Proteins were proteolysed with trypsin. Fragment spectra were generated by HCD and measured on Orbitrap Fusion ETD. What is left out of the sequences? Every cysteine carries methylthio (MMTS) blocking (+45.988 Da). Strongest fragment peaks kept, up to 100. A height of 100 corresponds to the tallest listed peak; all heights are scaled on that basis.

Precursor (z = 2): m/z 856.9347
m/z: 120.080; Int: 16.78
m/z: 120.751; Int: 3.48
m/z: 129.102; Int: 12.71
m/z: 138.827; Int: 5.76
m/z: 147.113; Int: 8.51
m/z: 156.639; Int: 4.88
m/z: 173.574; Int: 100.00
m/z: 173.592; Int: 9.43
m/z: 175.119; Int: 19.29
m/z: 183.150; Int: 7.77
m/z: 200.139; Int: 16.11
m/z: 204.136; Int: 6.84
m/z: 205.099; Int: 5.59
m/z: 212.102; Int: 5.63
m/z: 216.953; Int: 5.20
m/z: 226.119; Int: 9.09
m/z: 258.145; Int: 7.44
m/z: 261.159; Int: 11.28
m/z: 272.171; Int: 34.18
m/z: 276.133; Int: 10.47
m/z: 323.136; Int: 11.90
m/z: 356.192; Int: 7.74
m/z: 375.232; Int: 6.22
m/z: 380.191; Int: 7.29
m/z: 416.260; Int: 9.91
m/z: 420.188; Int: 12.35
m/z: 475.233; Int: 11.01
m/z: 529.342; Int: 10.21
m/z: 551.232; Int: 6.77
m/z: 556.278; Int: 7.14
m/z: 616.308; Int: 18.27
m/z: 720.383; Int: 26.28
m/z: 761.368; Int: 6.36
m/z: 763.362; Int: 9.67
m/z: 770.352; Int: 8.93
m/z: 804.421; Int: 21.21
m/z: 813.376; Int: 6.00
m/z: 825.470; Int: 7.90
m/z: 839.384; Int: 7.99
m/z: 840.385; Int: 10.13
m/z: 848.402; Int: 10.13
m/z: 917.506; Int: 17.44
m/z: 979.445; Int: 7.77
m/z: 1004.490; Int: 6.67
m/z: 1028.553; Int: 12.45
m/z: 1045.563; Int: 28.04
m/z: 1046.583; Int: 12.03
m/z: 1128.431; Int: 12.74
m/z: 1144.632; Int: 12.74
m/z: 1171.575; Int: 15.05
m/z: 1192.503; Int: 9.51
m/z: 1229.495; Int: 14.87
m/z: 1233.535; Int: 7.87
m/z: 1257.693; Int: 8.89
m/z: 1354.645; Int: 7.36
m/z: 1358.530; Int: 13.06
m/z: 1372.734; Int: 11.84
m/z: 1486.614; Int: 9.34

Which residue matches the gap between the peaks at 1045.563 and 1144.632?
A residue mass of 99.068, that of valine (V), matches the observed gap of 99.069.

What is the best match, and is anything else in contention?
EPNPMVQLSVQDVTR - 99%

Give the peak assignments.
175.119 y1, 375.232 y3, 804.421 y7, 917.506 y8, 1045.563 y9, 1144.632 y10, 1372.734 y12, 323.136 b3-18, 420.188 b4-18, 551.232 b5-18
Likely co-fragmented peptide: NIQETCMSQTGWNR, charge 2, m/z 857.36; its peaks: 356.192 b3, 761.368 y6, 848.402 y7, 979.445 y8, 1128.431 y9, 1358.530 y11